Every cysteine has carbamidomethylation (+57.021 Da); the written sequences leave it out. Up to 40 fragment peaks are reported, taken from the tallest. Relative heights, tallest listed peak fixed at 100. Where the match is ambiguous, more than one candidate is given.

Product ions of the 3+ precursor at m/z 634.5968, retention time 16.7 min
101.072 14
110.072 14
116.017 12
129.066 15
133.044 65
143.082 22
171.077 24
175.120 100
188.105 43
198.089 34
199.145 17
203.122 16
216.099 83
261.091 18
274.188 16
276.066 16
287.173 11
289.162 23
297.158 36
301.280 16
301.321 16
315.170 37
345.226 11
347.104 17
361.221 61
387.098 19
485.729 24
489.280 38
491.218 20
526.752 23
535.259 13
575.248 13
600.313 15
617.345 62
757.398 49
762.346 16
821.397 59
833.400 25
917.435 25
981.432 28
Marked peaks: 175.120 is y1 | 274.188 is y2 | 361.221 is y3 | 489.280 is y4 | 617.345 is y5 | 821.397 is y7 | 981.432 is y8 | 491.218 is y8++ | 216.099 is b2 | 315.170 is b3 | 575.248 is b5 | 600.313 is y5-NH3 | 757.398 is y7-CH4SO | 917.435 is y8-CH4SO | 198.089 is b2-H2O | 297.158 is b3-H2O | 188.105 is a2 | 287.173 is a3 | 261.091 is internal ME | 276.066 is internal CD | 347.104 is internal CDA | 101.072 is imm(Q) | 133.044 is imm(C(cam))
Best candidate: NTVMECDACGM(+15.99)QQSVR
ID confidence: 0.99
Next best: nothing close
Modifications: oxidation on M11
Formula: C71H120N24O29S4
Calculated mass: 1900.7536 Da
Intensity explained: 74%
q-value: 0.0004
Residues whose order the peaks leave open: N1-T2, M4-E5, C6-A8, G10-M11

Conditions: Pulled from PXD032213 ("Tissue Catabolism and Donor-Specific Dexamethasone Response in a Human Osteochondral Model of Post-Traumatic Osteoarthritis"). This sample is of Homo sapiens origin. Sample details: material: explant culture medium; clinical group: normal (Collins grade 0-1); treatment: mechanical injury + TNF-alpha/IL-6/sIL-6R; dose: 60% strain impact; 25 ng/mL TNF-alpha + 50 ng/mL IL-6 + 250 ng/mL sIL-6R; time: pooled medium days 3-21; medium: low-glucose phenol red-free DMEM. Cleaved with trypsin. For these measurements the instrument was Q Exactive HF-X and fragmentation was done by HCD.